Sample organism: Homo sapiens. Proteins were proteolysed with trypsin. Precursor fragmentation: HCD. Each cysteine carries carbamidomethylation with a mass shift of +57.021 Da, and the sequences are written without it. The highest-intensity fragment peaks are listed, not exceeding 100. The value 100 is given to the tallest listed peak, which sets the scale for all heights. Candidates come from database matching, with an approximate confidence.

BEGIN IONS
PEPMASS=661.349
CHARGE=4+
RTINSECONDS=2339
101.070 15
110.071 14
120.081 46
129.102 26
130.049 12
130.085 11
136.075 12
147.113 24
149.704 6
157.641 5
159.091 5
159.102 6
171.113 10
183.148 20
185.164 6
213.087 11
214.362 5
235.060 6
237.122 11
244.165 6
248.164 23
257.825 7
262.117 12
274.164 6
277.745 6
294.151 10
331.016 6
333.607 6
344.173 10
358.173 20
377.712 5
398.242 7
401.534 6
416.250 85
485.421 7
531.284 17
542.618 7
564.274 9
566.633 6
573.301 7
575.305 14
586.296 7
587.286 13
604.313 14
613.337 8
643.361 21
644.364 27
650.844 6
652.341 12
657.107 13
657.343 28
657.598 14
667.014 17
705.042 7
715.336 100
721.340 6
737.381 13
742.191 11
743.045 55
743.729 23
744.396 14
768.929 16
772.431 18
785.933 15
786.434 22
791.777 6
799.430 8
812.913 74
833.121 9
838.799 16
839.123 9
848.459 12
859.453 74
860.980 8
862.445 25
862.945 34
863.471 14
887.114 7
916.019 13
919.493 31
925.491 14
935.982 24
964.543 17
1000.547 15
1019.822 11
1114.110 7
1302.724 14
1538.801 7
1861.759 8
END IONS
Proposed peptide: [Acetyl]-STAREQPIFSTRAHVFQIDPATK
Reliability: near certain, 99%
Competing matches: none
Mods: acetylation on the N-terminus
Formula: C117H184N34O36
Intensity explained: 63%
Bond coverage: 14 of 22
Protein: Homer protein homolog 3 (HOMER3, Q9NSC5)
What each peak is: 101.07: immonium Q, 110.07: immonium H, 120.08: immonium F, 129.10: y1-H2O, 130.05: b1, 130.09: y1-NH3, 147.11: y1, 213.09: b2-H2O, 248.16: y2, 358.17: b6²⁺, 377.71: y7-H2O²⁺, 398.24: y4-H2O, 416.25: y4, 531.28: y5, 573.30: y15³⁺, 575.31: b15³⁺, 587.29: b5, 643.36: y17³⁺, 644.36: y6, 667.01: b17³⁺, 715.34: b6, 743.05: b19³⁺, 744.40: b13²⁺, 772.43: y7, 785.93: y14²⁺, 786.43: y14²⁺ 13C, 812.91: b14²⁺, 859.45: y15²⁺, 862.45: b15²⁺, 862.95: b15²⁺ 13C, 919.49: y8, 925.49: b8, 935.98: b16²⁺, 1000.55: y9-H2O